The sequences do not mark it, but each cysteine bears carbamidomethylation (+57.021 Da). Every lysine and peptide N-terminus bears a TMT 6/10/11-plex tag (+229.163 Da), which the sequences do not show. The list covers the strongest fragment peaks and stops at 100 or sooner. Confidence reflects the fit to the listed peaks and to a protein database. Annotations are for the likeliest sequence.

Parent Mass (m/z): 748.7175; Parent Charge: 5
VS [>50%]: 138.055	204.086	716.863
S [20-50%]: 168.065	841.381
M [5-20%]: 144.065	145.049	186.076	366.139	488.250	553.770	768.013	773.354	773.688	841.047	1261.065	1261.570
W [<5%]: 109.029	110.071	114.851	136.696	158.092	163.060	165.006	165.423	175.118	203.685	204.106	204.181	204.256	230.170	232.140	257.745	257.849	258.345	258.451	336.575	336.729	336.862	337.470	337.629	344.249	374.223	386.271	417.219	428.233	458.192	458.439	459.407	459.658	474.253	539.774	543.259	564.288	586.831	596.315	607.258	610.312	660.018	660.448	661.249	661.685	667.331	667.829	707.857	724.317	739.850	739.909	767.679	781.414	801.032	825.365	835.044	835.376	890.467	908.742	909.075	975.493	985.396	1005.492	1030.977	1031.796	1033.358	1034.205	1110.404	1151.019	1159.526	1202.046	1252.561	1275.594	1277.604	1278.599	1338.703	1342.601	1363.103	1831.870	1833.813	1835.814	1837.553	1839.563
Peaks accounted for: immonium H (110.071) | HexNAc fragment (138.055) | HexNAc fragment (144.065) | y(1)-17 (158.092) | HexNAc-2H2O (168.065) | y(1) (175.118) | HexNAc-H2O (186.076) | HexNAc (204.086) | whole tag (230.170) | y(2) (232.140) | HexHexNAc (366.139) | b(1) (386.271) | y(4) (417.219) | b(6)^2 (488.250) | b(7)^2 (553.770) | y(5) (564.288) | b(8)^2 (610.312) | b(9)^2 (667.331) | b(9)^2 iso1 (667.829) | y(6) (724.317) | Y0^3 (773.354) | Y0^3 iso1 (773.688) | b(4) (781.414) | y(7) (825.365) | Y1^3 (841.047) | Y1^3 iso1 (841.381) | Y2^3 (908.742) | Y2^3 iso1 (909.075) | b(6) (975.493) | y(8) (985.396) | Y0^2 (1159.526) | Y1^2 (1261.065) | Y1^2 iso1 (1261.570)
Candidate sequences: {"RHEEGHMLN(+1419.50)CTCFGQGR picked at isotope +2": "fairly confident, 90%"}
PTMs: an N-glycan of composition HexNAc3Hex5 on N9
Formula: C145[13C]4H238N35[15N]O69S3
Intensity explained: 62%
Bond coverage: 12 of 16
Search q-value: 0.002
Protein's organism: Mus musculus

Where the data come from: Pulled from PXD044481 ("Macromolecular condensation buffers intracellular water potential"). Sample: Mus musculus. Sample conditions: material: primary lung fibroblasts; tmt channels: control, hypoosmotic, hyperosmotic, low temperature, high temperature (duplicates) mixed in one run. Digestion protease: trypsin. Measured on Q Exactive (HCD).